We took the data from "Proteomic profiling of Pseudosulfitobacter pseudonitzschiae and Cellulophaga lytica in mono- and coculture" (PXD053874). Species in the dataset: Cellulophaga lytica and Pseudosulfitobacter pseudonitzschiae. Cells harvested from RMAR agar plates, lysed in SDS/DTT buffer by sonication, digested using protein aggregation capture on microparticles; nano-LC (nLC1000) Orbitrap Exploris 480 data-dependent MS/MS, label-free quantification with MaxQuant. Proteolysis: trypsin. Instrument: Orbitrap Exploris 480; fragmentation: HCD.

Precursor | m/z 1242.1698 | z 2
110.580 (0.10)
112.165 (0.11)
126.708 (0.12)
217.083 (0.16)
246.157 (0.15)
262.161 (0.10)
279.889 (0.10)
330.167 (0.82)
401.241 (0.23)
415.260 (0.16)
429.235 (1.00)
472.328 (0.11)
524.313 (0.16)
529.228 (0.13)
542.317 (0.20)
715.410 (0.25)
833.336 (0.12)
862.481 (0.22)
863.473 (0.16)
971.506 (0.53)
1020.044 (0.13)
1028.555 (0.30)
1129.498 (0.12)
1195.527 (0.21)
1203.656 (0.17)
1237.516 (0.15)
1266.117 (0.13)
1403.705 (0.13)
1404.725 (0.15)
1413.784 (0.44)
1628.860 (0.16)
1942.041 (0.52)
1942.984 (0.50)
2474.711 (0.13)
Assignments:
- y2 +AR, 246.157
- y4 +LL, 472.328
- y7 +GGE, 715.410
- y8 +F, 862.481
- y11 +NNL, 1203.656
- y13 +PL, 1413.784
- y15 +TN, 1628.860
- y18 +PSE, 1942.041
- y18 2+, 971.506
- b2 +TD, 217.083
- b3 +L, 330.167
- b4 +V, 429.235
- b5 +L, 542.317
- b5-H2O, 524.313
- a4, 401.241
- int PSETN, 529.228
ID: TDLVLPSETNPLNNLFGGELLAR
Reliability: 99%
Modifications: none
Formula: C110H179N29O36
Intensity explained: 64%
Bonds covered: 11 of 22
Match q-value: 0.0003
Organism: Cellulophaga lytica
Cleavage: one end was not made by the enzyme
Residues whose order the peaks leave open: T1-D2, P6-E8, T9-N10, P11-L12, N13-L15, G17-E19, A22-R23